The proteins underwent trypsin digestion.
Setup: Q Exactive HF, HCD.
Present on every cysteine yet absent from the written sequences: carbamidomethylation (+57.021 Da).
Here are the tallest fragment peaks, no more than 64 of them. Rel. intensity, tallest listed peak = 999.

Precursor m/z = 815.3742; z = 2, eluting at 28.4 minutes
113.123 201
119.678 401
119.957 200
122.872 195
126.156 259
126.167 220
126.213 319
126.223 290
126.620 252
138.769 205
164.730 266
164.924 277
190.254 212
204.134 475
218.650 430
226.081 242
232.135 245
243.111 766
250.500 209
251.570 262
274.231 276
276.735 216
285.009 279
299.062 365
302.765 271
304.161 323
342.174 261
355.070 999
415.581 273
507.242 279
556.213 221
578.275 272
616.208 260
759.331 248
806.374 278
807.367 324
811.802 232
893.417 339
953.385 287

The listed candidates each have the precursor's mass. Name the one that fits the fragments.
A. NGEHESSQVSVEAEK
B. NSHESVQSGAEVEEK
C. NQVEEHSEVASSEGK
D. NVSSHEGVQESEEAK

C
Series b and y, matched ions: 0 for A, 0 for B, 8 for C and 0 for D.

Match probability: 99%
Matched peaks: 204.13: y2; 226.08: b2-NH3; 243.11: b2; 342.17: b3; 507.24: y5; 578.28: y6; 806.37: y8; 893.42: y9; 953.39: b8